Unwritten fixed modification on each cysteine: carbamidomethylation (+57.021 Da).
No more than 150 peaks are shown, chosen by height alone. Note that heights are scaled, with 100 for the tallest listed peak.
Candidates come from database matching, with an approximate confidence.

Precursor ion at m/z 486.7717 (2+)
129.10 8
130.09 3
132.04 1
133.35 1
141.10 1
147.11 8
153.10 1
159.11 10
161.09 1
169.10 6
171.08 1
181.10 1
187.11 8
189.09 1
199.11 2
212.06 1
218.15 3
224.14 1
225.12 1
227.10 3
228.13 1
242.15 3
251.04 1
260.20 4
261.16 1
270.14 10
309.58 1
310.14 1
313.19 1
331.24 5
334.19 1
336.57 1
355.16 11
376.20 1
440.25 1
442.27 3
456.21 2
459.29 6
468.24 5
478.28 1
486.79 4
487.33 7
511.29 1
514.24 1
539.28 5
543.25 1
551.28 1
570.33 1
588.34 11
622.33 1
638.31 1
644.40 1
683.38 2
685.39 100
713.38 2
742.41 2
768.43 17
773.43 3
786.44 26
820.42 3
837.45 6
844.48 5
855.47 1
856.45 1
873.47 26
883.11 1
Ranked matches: {"VSTPEQLAK": 0.99}
Mods: none
Formula: C42H73N11O15
Calculated monoisotopic mass: 971.5288 Da
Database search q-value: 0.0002
Residues the ladder does not order: none
Fragment ions: 129.10: y1-H2O+ | 130.09: y1-NH3+ | 147.11: y1+ | 159.11: a2+ | 161.09: internal-ST-CO | 169.10: b2-H2O+ | 171.08: internal-ST-H2O | 181.10: internal-TP-H2O | 187.11: b2+ | 189.09: internal-ST | 199.11: internal-TP | 218.15: y2+ | 227.10: internal-PE | 242.15: internal-QL | 270.14: b3-H2O+ | 313.19: internal-QLA | 331.24: y3+ | 334.19: y6-H2O++ | 355.16: internal-PEQ | 442.27: y4-NH3+ | 456.21: internal-TPEQ | 459.29: y4+ | 468.24: internal-PEQL | 539.28: internal-PEQLA | 570.33: y5-H2O+ | 588.34: y5+ | 685.39: y6+ | 768.43: y7-H2O+ | 786.44: y7+ | 856.45: y8-NH3+ | 873.47: y8+

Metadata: Organisms in this study: Spodoptera frugiperda and Trichoplusia ni. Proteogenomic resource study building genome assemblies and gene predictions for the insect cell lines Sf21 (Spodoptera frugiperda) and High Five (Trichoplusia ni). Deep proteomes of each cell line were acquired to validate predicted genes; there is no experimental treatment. The sample: strain: High Five; material: cells; extract: tryptic peptides, high pH reversed-phase prefractionated; method: MaxQuant Andromeda peak list, HCD FTMS. Protease: trypsin. Where isotope peaks gave a fragment's charge, it was converted to its singly charged m/z.